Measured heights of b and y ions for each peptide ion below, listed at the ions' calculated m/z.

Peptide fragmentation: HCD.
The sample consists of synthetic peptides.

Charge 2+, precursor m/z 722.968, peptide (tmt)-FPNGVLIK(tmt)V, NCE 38
377.239 100 b1
474.291 2 b2
475.344 34 y2
534.853 4 y8^2+
588.334 5 b3
588.428 23 y3
645.356 7 b4
664.429 18 b8^2+
701.512 26 y4
744.424 14 b5
800.581 5 y5
857.508 10 b6
857.602 5 y6
970.592 13 b7
971.645 9 y7
1068.698 59 y8

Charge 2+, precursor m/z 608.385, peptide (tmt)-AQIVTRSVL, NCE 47
132.102 6 y1
231.170 7 y2
301.207 34 b1
429.266 100 b2
449.787 13 b6^2+
474.303 6 y4
493.303 2 b7^2+
542.350 78 b3
542.837 2 b8^2+
575.351 7 y5
641.418 37 b4
674.420 10 y6
742.466 11 b5
787.504 4 y7
915.562 5 y8

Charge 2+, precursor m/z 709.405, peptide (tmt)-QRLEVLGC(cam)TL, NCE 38
132.102 51 y1
233.150 100 y2
358.229 12 b1
393.180 17 y3
428.266 43 b5^2+
450.202 3 y4
484.808 52 b6^2+
513.319 50 b7^2+
514.330 17 b2
563.286 2 y5
593.334 83 b8^2+
627.414 3 b3
756.457 37 b4
855.525 23 b5
968.609 19 b6
1025.630 23 b7
1060.582 3 y9
1185.661 7 b8

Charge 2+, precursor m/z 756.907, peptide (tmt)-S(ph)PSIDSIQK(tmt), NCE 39
376.276 100 y1
397.169 83 b1
504.334 87 y2
558.827 2 y8^2+
617.418 22 y3
704.450 80 y4
809.364 6 b5
819.477 36 y5
932.561 10 y6
1019.593 8 y7
1116.646 34 y8

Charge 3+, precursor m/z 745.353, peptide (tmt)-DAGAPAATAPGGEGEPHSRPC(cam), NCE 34
179.048 2 y1
276.101 11 y2
328.650 5 y5^2+
345.197 5 b1
377.177 15 y6^2+
416.234 4 b2
432.202 4 y3
470.209 3 y8^2+
473.256 9 b3
519.234 11 y4
544.293 100 b4
563.241 3 y10^2+
591.751 5 y11^2+
640.278 38 y12^2+
656.293 4 y5
675.796 4 y13^2+
712.383 28 b6
753.346 36 y6
783.420 17 b7
882.389 1 y7
884.468 11 b8
939.410 9 y8
955.505 12 b9
1068.453 2 y9
1125.474 4 y10
1182.496 8 y11
1279.548 32 y12
1350.586 2 y13
1451.633 1 y14

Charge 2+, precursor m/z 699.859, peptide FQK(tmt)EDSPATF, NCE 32
166.086 17 y1
267.134 40 y2
276.134 10 b2
435.224 23 y4
482.750 3 b6^2+
522.256 7 y5
531.277 7 b7^2+
566.795 10 b8^2+
617.319 13 b9^2+
633.392 10 b3
762.435 13 b4
877.462 70 b5
964.494 100 b6
1123.583 13 y8
1132.584 33 b8

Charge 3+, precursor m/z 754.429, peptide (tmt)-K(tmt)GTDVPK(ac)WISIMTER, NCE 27
175.119 8 y1
373.252 1 b3^2+
430.766 100 b4^2+
480.300 52 b5^2+
528.826 4 b6^2+
536.250 5 y4
613.879 41 b7^2+
649.334 3 y5
651.847 40 y10^2+
701.382 3 y11^2+
706.919 25 b8^2+
736.366 17 y6
763.461 22 b9^2+
806.977 8 b10^2+
849.450 13 y7
860.524 8 b4
863.519 4 b11^2+
959.593 17 b5
1035.529 11 y8
1044.084 3 b14^2+
1302.688 12 y10
1401.756 10 y11

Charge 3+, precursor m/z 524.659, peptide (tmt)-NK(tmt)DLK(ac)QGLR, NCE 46
175.119 85 y1
288.203 4 y2
344.213 15 b1
345.224 15 y3
351.239 4 b2^2+
408.753 100 b3^2+
465.295 17 b4^2+
473.283 17 y4
550.347 18 b5^2+
614.377 11 b6^2+
614.882 7 y8^2+
642.887 6 b7^2+
643.389 13 y5
699.429 6 b8^2+
756.473 40 y6
816.498 6 b3
871.500 6 y7
929.582 3 b4
1099.688 2 b5

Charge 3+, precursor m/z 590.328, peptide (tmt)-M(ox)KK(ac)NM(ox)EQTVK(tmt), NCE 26
338.207 9 b3^2+
352.729 7 y4^2+
376.276 81 y1
395.228 17 b4^2+
468.746 52 b5^2+
475.344 70 y2
490.768 8 y6^2+
505.301 15 b2
533.267 55 b6^2+
576.392 100 y3
597.296 50 b7^2+
647.820 29 b8^2+
675.406 15 b3
704.450 58 y4
789.449 14 b4
833.493 30 y5
980.528 10 y6

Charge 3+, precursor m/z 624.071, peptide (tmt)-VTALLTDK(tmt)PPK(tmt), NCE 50
237.168 2 y2^2+
329.239 59 b1
376.276 88 y1
430.286 64 b2
464.323 9 y4^2+
473.328 100 y2
501.323 84 b3
570.381 57 y3
614.407 53 b4
727.492 15 b5
828.539 4 b6
927.639 2 y4
943.566 11 b7

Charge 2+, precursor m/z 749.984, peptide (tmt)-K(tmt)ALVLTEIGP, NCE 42
116.071 43 y1
173.092 64 y2
286.176 4 y3
492.355 100 b5^2+
542.878 66 b6^2+
587.428 24 b1
607.400 43 b7^2+
658.465 21 b2
663.942 1 b8^2+
771.549 36 b3
870.618 33 b4
983.702 16 b5
1084.749 9 b6
1213.792 11 b7

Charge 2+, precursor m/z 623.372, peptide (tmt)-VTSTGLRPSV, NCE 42
118.086 1 y1
205.118 28 y2
302.171 100 y3
329.239 92 b1
430.286 36 b2
458.272 11 y4
472.790 86 b7^2+
517.318 31 b3
521.316 6 b8^2+
564.832 17 b9^2+
571.356 4 y5
618.366 33 b4
628.378 12 y6
675.387 88 b5
729.425 10 y7
788.472 36 b6
816.457 18 y8
917.505 53 y9

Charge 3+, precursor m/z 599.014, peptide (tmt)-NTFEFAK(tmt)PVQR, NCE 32
175.119 71 y1
303.178 5 y2
344.213 20 b1
445.261 19 b2
464.301 6 y6^2+
499.299 40 y4
537.835 36 y7^2+
592.329 22 b3
648.871 100 b7^2+
675.890 14 y9^2+
697.398 8 b8^2+
721.372 52 b4
726.414 13 y10^2+
746.932 27 b9^2+
810.961 52 b10^2+
856.557 9 y5
868.440 13 b5
927.594 8 y6
939.477 10 b6
1074.662 11 y7
1203.705 7 y8